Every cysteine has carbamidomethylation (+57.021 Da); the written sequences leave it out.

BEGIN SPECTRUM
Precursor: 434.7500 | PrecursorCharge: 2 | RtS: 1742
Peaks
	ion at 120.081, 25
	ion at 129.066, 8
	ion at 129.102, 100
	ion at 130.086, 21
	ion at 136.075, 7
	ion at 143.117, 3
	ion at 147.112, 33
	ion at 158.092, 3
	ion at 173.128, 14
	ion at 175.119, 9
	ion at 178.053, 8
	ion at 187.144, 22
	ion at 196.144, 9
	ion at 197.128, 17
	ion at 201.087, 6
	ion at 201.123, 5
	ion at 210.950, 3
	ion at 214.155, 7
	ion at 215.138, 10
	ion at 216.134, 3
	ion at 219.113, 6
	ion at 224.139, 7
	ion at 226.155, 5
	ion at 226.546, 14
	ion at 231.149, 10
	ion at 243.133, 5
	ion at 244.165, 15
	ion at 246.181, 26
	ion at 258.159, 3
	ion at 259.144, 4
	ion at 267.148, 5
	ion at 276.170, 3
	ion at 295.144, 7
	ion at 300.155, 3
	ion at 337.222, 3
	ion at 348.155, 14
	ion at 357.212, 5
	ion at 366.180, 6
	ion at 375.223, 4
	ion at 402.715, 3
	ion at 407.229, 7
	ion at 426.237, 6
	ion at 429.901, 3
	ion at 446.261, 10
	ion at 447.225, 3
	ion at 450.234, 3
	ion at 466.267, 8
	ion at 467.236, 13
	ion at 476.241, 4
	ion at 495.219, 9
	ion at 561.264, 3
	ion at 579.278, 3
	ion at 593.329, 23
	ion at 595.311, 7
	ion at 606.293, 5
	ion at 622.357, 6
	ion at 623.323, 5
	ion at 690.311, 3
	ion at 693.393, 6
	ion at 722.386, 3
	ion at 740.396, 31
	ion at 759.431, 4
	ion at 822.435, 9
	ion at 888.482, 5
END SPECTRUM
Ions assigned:
- y_1 +K, 147.112
- y_2 +V, 246.181
- y_3 +E, 375.223
- y_4 +A, 446.261
- y_5 +F, 593.329
- y_6 +F, 740.396
- b_2 +KF, 276.170
- b_5 +FAE, 623.323
- b_6 +V, 722.386
- y_1-H2O, 129.102
- y_1-NH3, 130.086
- y_3-H2O, 357.212
- b_2-H2O, 258.159
- b_2-NH3, 259.144
- b_5-NH3, 606.293
- precursor-NH3++, 426.237
- internal AEV, 300.155
- internal FAE, 348.155
- internal FFA, 366.180
- internal FAEV, 447.225
- imm F, 120.081
Assignment: KFFAEVK
Confidence: 0.99
Other candidates: none
Elemental formula: C43H65N9O10; Calculated monoisotopic mass: 867.4854 Da; Precursor error: +0.0 ppm; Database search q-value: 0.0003; Neutral mass: 867.485 Da; Order taken from the database: none

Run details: The analysed material came from Fervidobacterium changbaicum. Experimental condition: strain: CBS-1; genome: CP026721. The proteins were cleaved with trypsin. Data acquired on Orbitrap Exploris 480.